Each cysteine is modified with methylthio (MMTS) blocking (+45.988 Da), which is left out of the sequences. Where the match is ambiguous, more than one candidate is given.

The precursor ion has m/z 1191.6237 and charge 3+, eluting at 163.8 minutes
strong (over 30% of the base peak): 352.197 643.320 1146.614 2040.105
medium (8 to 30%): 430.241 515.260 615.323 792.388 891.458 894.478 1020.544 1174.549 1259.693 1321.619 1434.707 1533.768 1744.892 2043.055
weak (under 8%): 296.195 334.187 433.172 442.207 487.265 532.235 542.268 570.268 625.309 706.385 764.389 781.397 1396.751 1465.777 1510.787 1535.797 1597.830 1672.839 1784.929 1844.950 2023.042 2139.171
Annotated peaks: 430.241 y4+, 706.385 y6+, 1146.614 y10+, 1259.693 y11+, 1396.751 y12+, 1510.787 y13+, 1597.830 y14+, 1744.892 y15+, 2040.105 y18+, 1020.544 y18++, 2139.171 y19+, 1465.777 y26++, 352.197 b3+, 515.260 b4+, 643.320 b5+, 1174.549 b10+, 1321.619 b11+, 1434.707 b12+, 1533.768 b13+, 2023.042 y18-NH3+, 334.187 b3-H2O+, 625.309 b5-H2O+, 487.265 a4+, 615.323 a5+, 296.195 internal VPV, 433.172 internal PGDY, 542.268 internal HLYQ
Proposed sequence: THLYQPGDYVFLVPVVFSNHIPETIYLPSAR (very high)
Modified residues: none
Molecular formula: C170H250N40O45
Theoretical neutral mass: 3571.8504 Da
Matched intensity: 81%
Backbone bonds with an ion: 15 of 30
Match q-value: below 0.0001
Neutral mass: 3571.849 Da
Order not shown by the fragments: T1-L3, P6-V10, P14-V16, P22-I25, Y26-L27, P28-R31

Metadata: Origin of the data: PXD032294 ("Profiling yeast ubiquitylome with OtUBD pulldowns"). The sample derives from Saccharomyces cerevisiae. Experimental condition: material: whole cell lysate, affinity pulldown eluate; medium: YPD; time: mid-exponential phase. Protease for the digest: trypsin. The experiment used Q Exactive as its mass spectrometer.